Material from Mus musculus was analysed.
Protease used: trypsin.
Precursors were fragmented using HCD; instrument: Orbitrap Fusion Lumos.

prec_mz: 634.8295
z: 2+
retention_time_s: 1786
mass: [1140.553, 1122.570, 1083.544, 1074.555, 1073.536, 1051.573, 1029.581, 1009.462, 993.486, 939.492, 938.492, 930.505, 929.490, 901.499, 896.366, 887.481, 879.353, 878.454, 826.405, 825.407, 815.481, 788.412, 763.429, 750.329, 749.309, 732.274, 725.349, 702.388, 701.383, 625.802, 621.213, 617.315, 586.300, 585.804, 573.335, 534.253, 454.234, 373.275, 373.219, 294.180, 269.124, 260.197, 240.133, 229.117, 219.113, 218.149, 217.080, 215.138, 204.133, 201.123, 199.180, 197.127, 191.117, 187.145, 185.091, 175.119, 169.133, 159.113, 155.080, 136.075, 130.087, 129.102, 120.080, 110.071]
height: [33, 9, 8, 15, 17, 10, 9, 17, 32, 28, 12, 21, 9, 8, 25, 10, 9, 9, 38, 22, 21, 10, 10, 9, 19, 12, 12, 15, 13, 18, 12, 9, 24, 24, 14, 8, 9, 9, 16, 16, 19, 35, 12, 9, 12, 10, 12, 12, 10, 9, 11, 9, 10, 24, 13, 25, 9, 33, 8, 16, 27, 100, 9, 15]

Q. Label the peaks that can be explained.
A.
260.197 → y2 +LK
373.275 → y3 +I
763.429 → y6 +ENF
878.454 → y7 +D
993.486 → y8 +D
1140.553 → y9 +F
749.309 → b6
896.366 → b7 +F
1009.462 → b8 +I
129.102 → y1-H2O
130.087 → y1-NH3
373.219 → y6-H2O 2+
732.274 → b6-NH3
879.353 → b7-NH3
120.080 → F immonium

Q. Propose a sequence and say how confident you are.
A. {"KFDDENFILK": 0.99}
Looks chimeric with: ARPELEELLAK/2 at m/z 634.86, with y2 218.149, y7 815.481, b7 825.407, b8 938.492, b9 1051.573